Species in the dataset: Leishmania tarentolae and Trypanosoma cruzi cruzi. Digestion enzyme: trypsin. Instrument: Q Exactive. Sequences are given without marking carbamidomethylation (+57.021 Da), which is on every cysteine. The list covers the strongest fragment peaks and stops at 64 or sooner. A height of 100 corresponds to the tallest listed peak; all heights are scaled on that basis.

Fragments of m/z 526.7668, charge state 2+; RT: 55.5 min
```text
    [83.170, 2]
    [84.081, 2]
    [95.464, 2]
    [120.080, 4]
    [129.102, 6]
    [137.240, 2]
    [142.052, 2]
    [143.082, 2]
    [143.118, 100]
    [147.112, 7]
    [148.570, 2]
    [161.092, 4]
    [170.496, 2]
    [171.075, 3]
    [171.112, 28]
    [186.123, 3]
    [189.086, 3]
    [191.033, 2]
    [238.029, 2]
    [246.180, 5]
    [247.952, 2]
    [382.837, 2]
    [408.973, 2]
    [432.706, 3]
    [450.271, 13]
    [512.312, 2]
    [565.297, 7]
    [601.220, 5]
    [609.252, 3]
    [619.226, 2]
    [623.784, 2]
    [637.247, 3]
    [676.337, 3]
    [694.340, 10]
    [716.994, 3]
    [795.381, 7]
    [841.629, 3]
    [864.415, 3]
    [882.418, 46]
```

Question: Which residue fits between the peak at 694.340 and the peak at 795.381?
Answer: The interval measures 101.041 and matches threonine (T), residue mass 101.048.

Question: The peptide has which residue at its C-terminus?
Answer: Lysine, i.e. K.

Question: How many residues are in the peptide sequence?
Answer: 10 residues in total.

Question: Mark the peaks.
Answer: 147.112 (y_1 +K) | 246.180 (y_2 +V) | 450.271 (y_4 +GF) | 565.297 (y_5 +D) | 694.340 (y_6 +E) | 795.381 (y_7 +T) | 882.418 (y_8 +S) | 171.112 (b_2 +AV) | 129.102 (y_1-H2O) | 864.415 (y_8-H2O) | 432.706 (y_8-H2O++) | 143.118 (a_2) | 161.092 (internal-ST-CO) | 171.075 (internal-ST-H2O) | 189.086 (internal-ST) | 84.081 (imm. K-NH3) | 120.080 (imm. F)

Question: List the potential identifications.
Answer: AVSTEDGFVK, probability 99%